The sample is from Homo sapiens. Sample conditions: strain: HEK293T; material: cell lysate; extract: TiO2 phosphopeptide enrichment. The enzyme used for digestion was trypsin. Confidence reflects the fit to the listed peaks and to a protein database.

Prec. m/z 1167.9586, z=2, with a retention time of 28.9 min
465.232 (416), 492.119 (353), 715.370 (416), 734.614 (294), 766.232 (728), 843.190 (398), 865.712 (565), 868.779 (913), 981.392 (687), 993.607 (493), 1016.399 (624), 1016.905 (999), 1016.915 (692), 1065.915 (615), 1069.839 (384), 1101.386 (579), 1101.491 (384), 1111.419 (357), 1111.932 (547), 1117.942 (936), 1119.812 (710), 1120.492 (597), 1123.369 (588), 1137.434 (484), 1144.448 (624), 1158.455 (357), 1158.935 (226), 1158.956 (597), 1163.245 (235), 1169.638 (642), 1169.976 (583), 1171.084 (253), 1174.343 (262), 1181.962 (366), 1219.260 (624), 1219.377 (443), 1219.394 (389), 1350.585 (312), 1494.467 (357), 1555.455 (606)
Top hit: TSDAPYDS(ph)ADDWSEHISSSGK
Confidence: doubtful
Also possible: TSDAPYDSADDWS(ph)EHISSSGK - doubtful; TSDAPY(ph)DSADDWSEHISSSGK - doubtful
The peaks do not settle the modification site.
Precursor neutral mass: 2333.903 Da
Marked peaks (first sequence):
465.232 416 y(5)
492.119 353 unknown
715.370 416 y(7)
734.614 294 unknown
766.232 728 unknown
843.190 398 unknown
865.712 565 unknown
868.779 913 unknown
981.392 687 unknown
993.607 493 unknown
1016.399 624 y(18)^2
1016.905 999 y(18)^2 13C
1016.915 692 unknown
1065.915 615 unknown
1069.839 384 unknown
1101.386 579 unknown
1101.491 384 unknown
1111.419 357 unknown
1111.932 547 unknown
1117.942 936 unknown
1119.812 710 unknown
1120.492 597 unknown
1123.369 588 unknown
1137.434 484 unknown
1144.448 624 unknown
1158.455 357 unknown
1158.935 226 unknown
1158.956 597 prec-H2O^2
1163.245 235 unknown
1169.638 642 unknown
1169.976 583 unknown
1171.084 253 unknown
1174.343 262 unknown
1181.962 366 unknown
1219.260 624 unknown
1219.377 443 unknown
1219.394 389 unknown
1350.585 312 unknown
1494.467 357 unknown
1555.455 606 unknown